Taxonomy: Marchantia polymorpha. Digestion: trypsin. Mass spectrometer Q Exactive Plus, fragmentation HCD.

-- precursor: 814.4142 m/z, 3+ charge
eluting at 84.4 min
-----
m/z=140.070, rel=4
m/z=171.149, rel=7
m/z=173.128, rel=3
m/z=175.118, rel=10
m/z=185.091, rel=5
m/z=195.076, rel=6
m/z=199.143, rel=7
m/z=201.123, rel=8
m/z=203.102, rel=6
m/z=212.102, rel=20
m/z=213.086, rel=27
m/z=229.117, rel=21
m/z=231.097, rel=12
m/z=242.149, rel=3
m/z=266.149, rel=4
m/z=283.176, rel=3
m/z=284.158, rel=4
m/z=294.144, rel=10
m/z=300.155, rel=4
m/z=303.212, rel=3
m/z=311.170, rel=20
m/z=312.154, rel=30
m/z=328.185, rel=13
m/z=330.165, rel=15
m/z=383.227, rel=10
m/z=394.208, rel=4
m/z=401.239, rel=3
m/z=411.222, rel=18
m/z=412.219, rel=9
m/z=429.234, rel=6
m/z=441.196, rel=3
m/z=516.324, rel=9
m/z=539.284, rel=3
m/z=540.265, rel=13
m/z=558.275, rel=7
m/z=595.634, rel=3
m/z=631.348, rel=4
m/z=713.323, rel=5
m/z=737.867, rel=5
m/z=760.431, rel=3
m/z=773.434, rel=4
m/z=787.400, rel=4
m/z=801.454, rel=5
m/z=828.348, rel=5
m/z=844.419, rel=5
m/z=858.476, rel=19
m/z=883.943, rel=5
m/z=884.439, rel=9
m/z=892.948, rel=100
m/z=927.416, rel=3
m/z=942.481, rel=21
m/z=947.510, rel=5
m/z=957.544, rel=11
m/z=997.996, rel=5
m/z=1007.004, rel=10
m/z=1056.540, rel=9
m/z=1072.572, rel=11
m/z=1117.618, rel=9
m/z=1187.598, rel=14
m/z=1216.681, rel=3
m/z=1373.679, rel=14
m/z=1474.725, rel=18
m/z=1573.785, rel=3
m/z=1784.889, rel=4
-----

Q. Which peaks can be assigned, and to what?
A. 175.118 is y1 +R, 303.212 is y2 +K, 516.324 is y4 +NV, 631.348 is y5 +D, 801.454 is y7 +GL, 858.476 is y8 +G, 957.544 is y9 +V, 1072.572 is y10 +D, 1187.598 is y11 +D, 1373.679 is y12 +W, 1474.725 is y13 +T, 737.867 is y13^2, 1573.785 is y14 +V, 787.400 is y14^2, 844.419 is y15^2 +N, 1784.889 is y16 +P, 892.948 is y16^2, 942.481 is y17^2 +V, 1007.004 is y18^2 +E, 1056.540 is y19^2 +V, 231.097 is b2 +ET, 330.165 is b3 +V, 429.234 is b4 +V, 558.275 is b5 +E, 883.943 is y16-18^2, 884.439 is y16-17^2, 997.996 is y18-18^2, 213.086 is b2-18, 312.154 is b3-18, 411.222 is b4-18, 540.265 is b5-18, 203.102 is a2, 401.239 is a4, 171.149 is internal-VV-28, 173.128 is internal-TV-28, 199.143 is internal-VV, 201.123 is internal-TV, 212.102 is internal-PN, 229.117 is internal-VE, 311.170 is internal-VPN, 328.185 is internal-VVE, 412.219 is internal-PNVT, 713.323 is internal-PNVTWD

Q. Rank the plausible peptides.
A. ETVVEVPNVTWDDVGGLDNVKR
Probability correct: 0.99
Probably mixed in: EGLLVGISSGAATAAAIK, charge 2, m/z 814.97; its peaks: 300.155 is b3, 947.510 is y11, 1117.618 is y13, 1216.681 is y14